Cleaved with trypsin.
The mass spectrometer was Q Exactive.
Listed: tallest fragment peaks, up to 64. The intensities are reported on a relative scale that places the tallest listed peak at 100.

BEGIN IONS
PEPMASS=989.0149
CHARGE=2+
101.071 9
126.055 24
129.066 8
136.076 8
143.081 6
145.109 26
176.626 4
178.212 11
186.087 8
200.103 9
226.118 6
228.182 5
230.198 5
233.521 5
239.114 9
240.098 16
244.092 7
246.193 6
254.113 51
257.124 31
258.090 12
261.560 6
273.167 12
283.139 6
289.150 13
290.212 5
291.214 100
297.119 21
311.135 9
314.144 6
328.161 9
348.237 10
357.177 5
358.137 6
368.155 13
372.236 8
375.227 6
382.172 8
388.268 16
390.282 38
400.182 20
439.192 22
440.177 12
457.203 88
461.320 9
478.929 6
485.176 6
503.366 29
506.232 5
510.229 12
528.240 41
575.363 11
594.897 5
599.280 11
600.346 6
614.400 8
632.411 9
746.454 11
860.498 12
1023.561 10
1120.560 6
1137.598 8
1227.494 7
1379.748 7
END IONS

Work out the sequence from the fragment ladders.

The precursor ion at m/z 989.0149 carries charge 2+, so its neutral mass is 1976.015 Da.

Take water plus a proton (19.018) as the start and read the y series from the C-terminus:
y1 291.214: +272.196 = K(+144.10)
y2 390.282: +99.068 = V
y3 503.366: +113.084 = L/I
y4 632.411: +129.045 = E
y5 746.454: +114.043 = N
y6 860.498: +114.044 = N
y7 1023.561: +163.063 = Y
y8 1137.598: +114.037 = N
Remainder from the last y ion to MH+: 839.42 = unidentified residues

b series from the N-terminal end, starting value H+ (1.007):
b 400.182: +399.175 = unidentified residues
b 457.203: +57.021 = G
b 528.240: +71.037 = A
b 599.280: +71.040 = A

Joining the ladders at b 599.280 and y 1137.598: 241.15 = tentatively L/I + Q, order unknown

Reading, N- to C-terminus: <gap 399.175>GAA<gap 241.15>NYNNELVK(+144.10) (unresolved stretches are given as masses). Any L could be I.

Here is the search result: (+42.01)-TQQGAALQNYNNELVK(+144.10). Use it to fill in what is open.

- (+42.01)-TQQ: calculated 399.175, observed 399.175
- LQ: calculated 241.143, observed 241.15
Whole peptide: calculated 1976.009 Da, measured 1976.015.

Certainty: 0.99
Matched peaks: 291.214 [y1 +K(+144.10)] | 390.282 [y2 +V] | 503.366 [y3 +L] | 632.411 [y4 +E] | 746.454 [y5 +N] | 860.498 [y6 +N] | 1023.561 [y7 +Y] | 1137.598 [y8 +N] | 400.182 [b3 +(+42.01)-TQQ] | 457.203 [b4 +G] | 528.240 [b5 +A] | 599.280 [b6 +A] | 614.400 [y4-H2O] | 254.113 [b2-H2O] | 382.172 [b3-H2O] | 439.192 [b4-H2O] | 440.177 [b4-NH3] | 510.229 [b5-H2O] | 129.066 [internal GA] | 143.081 [internal AA] | 186.087 [internal QG] | 200.103 [internal GAA] | 244.092 [internal NE] | 257.124 [internal QQ] | 314.144 [internal QQG] | 328.161 [internal QGAA] | 357.177 [internal NEL] | 358.137 [internal NNE] | 101.071 [immonium Q] | 136.076 [immonium Y] | 145.109 [tag ion]